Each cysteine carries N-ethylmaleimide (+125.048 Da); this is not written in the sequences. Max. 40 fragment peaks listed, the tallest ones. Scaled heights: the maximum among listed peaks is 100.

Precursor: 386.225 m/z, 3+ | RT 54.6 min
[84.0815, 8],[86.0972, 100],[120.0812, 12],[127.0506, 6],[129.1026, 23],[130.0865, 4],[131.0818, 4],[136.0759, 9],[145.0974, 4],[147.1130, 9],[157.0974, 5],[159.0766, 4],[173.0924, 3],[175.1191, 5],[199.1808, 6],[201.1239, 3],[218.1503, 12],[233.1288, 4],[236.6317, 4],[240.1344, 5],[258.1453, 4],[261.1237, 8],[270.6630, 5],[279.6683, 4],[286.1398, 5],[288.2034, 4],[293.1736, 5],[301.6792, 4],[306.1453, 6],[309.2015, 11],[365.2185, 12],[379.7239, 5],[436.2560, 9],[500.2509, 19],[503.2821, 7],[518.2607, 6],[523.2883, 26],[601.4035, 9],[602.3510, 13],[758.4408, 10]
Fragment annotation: 86.0972: L/I immonium | 258.1453: a3 | 286.1398: b3 | 301.6792: y6^2+ | 309.2015: y3 | 379.7239: y8^2+ | 503.2821: y5 | 602.3510: y6 | 758.4408: y8
Assignment: GDIIGVVGHPGK[+8.0142]
Conf.: 0.70

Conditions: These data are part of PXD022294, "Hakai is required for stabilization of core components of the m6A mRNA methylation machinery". Organism(s): Drosophila melanogaster. Sample conditions: strain: S2R+; material: cells; silac mix: Hakai knockdown (heavy) vs lacZ control knockdown (light), forward. Digestion was done with trypsin. Instrument: Q Exactive Plus (fragmentation by HCD).